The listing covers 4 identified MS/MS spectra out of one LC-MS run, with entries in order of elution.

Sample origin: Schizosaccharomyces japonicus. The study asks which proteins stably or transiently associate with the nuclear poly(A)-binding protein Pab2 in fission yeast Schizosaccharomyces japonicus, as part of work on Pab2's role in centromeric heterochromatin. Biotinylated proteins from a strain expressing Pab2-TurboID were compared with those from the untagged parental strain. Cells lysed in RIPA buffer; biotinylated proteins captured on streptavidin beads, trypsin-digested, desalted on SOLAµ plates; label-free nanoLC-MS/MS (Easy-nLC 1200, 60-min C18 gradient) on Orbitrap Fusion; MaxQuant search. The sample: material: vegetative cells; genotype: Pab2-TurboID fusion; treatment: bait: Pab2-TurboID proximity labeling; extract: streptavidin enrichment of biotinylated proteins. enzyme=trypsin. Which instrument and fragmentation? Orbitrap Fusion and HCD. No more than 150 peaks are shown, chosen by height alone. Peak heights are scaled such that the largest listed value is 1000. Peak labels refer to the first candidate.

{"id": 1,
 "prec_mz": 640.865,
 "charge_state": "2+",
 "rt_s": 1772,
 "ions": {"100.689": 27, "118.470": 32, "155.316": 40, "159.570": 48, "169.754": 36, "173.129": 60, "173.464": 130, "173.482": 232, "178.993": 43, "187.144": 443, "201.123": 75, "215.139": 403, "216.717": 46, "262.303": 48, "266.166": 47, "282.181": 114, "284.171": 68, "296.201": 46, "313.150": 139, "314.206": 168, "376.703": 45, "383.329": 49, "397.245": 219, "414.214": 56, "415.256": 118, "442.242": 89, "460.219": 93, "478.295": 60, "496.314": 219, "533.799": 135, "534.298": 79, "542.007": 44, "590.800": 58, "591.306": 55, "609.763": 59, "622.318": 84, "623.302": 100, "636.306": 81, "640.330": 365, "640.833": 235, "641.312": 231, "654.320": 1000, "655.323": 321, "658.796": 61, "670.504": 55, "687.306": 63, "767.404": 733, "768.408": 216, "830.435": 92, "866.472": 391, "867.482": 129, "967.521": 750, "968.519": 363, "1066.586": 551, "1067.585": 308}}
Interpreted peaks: 284.171 y2+, 442.242 y4+, 654.320 y6+, 767.404 y7+, 866.472 y8+, 967.521 y9+, 1066.586 y10+, 533.799 y10++, 215.139 b2+, 314.206 b3+, 415.256 b4+, 636.306 y6-H2O+, 296.201 b3-H2O+, 397.245 b4-H2O+, 496.314 b5-H2O+, 187.144 a2+, 173.129 int. VT-CO, 201.123 int. VT, 534.298 y10++ 13C, 655.323 y6+ 13C, 768.408 y7+ 13C, 867.482 y8+ 13C, 968.519 y9+ 13C, 1067.585 y10+ 13C
Candidates, best first:
  TIVTVIPDSAHK | confident, 99%
PTMs: none | Theoretical neutral mass: 1279.7136 Da | Species: Schizosaccharomyces japonicus

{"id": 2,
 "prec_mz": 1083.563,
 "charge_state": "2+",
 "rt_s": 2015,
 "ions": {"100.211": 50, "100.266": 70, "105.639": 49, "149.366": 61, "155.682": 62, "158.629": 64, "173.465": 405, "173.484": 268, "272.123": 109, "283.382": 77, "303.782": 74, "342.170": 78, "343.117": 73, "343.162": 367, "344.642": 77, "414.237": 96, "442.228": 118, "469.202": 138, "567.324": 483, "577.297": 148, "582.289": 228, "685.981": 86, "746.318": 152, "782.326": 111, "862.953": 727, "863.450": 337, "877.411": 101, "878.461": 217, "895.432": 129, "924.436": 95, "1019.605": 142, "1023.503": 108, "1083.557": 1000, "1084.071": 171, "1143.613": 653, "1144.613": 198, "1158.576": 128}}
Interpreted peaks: 567.324 y5+, 878.461 y8+, 1143.613 y11+, 862.953 y17++, 272.123 b3+, 343.162 b4+, 442.228 b5+, 1023.503 b11+, 1083.557 parent++, 469.202 int. PAGQD, 577.297 int. PPAPVD, 582.289 int. PAGQDL, 863.450 y17++ 13C, 1144.613 y11+ 13C
Candidates, best first:
  AAEAVPAGQDLPPAPVDPSVHK | probable, 90%
PTMs: none | Theoretical neutral mass: 2165.1117 Da | Species: Schizosaccharomyces japonicus

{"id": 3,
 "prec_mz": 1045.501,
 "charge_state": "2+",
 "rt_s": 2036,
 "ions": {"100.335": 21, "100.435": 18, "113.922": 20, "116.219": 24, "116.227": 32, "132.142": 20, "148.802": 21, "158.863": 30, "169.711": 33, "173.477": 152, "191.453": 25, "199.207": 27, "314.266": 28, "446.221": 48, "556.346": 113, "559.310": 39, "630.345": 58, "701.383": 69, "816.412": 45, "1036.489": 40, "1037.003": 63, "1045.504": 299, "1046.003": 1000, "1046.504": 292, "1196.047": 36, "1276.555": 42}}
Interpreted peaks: 556.346 y6+, 446.221 b4+, 559.310 b5+, 630.345 b6+, 701.383 b7+, 816.412 b8+, 1276.555 b12+, 1036.489 parent-H2O++, 1037.003 parent-NH3++, 1045.504 parent++
Candidates, best first:
  TKTDLAADDMDVEEPAAAVK | probable, 90%
PTMs: none | Theoretical neutral mass: 2088.9885 Da | Species: Schizosaccharomyces japonicus

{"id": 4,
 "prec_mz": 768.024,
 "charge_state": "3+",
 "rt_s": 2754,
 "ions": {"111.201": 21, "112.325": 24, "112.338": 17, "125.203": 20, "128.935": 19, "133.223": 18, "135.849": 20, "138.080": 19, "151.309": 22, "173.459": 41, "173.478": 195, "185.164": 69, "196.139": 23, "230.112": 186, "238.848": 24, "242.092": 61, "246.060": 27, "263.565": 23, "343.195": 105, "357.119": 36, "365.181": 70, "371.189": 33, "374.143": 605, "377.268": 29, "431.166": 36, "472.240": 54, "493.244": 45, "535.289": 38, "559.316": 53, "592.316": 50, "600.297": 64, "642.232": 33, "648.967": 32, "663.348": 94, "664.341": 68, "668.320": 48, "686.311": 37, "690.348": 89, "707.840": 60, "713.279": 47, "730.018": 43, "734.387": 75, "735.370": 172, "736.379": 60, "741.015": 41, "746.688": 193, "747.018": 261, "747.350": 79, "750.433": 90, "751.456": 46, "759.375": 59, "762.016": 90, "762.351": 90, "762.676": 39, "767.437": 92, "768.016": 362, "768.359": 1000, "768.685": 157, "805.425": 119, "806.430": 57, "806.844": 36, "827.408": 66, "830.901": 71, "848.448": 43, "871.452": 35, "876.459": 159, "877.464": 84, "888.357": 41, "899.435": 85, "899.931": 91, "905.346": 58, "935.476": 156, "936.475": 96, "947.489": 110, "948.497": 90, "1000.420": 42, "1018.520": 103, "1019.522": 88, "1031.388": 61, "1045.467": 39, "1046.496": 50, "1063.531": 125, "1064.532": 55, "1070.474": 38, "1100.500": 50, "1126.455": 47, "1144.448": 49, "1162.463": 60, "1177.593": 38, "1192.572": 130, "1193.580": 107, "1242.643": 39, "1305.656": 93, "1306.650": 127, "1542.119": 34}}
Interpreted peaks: 559.316 y5+, 690.348 y6+, 827.408 y7+, 493.244 y9++, 1100.500 y10+, 707.840 y13++, 830.901 y15++, 899.435 y16++, 648.967 y17+++, 806.844 b14++, 746.688 parent-CH4SO+++, 762.016 parent-H2O+++, 768.016 parent+++, 747.018 parent-CH4SO+++ 13C, 747.350 parent-CH4SO+++ 13C2, 762.351 parent-H2O+++ 13C, 899.931 y16++ 13C
Candidates, best first:
  DLEM(+15.99)HFVSNIDGTHMAEALR | probable, 90%
PTMs: oxidation on M4 | Theoretical neutral mass: 2301.0518 Da | Species: Schizosaccharomyces japonicus
Probable second peptide in the scan: TQLEQSIAEAVAM(+15.99)K [z=2] - 230.112 b2+, 343.195 b3+, 365.181 y3+, 535.289 y5+, 600.297 b5+, 848.448 y8+, 935.476 y9+, 1063.531 y10+, 1192.572 y11+, 1305.656 y12+